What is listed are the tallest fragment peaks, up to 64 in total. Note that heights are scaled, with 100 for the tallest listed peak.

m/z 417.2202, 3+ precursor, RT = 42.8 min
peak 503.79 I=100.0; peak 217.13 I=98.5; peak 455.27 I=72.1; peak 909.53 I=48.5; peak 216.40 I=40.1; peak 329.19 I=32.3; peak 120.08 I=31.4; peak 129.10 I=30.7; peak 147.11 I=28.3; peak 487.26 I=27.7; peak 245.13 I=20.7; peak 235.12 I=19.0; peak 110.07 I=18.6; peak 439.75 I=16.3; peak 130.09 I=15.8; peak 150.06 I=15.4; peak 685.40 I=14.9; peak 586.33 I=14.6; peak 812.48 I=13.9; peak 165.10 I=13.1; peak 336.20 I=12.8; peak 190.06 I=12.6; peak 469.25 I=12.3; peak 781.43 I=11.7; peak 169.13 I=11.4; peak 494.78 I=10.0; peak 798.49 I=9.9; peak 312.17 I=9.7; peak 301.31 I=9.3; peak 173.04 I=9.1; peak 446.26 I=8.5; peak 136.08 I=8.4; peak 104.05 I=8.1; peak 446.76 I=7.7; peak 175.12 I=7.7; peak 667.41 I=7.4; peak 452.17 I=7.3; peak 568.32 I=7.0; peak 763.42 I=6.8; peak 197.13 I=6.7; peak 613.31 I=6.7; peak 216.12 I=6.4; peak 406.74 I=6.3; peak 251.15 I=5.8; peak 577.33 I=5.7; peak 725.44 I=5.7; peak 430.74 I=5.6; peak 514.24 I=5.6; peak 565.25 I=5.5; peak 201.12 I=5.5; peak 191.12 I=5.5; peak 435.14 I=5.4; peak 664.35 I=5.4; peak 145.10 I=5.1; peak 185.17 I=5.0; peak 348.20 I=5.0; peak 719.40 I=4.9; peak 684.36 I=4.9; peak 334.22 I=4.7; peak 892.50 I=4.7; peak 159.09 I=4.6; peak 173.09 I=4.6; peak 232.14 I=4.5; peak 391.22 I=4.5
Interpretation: NCPHIVVGTPGR
Match confidence: 0.99
Modifications: none; Elemental formula: C53H88N18O15S; Monoisotopic mass: 1248.6397 Da; Precursor mass error: -0.8 ppm; Backbone bonds with an ion: 7 of 11; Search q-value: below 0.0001; Protein match: Spliceosome RNA helicase Ddx39b (Ddx39b, Q9Z1N5); Protein's organism: Mus musculus; Order not fixed by the main ion series: N1-H4, G8-T9
Peaks accounted for: immonium H (110.07); y3(2+) (165.10); y1 (175.12); a2 (190.06); y2 (232.14); y3-17 (312.17); y3 (329.19); internal-PHI (348.20); b4-17 (435.14); b4 (452.17); y5-18 (469.25); y5 (487.26); b5 (565.25); y6 (586.33); y7 (685.40)

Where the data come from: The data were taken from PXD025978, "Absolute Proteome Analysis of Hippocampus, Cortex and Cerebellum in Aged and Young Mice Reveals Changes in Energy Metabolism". Species of origin: Mus musculus. The sample: strain: C57BL/10J; extract: SDS lysate, MED FASP LysC and trypsin digest. Digestion of the proteins employed trypsin. MS2 spectra: HCD, acquired on Q Exactive HF.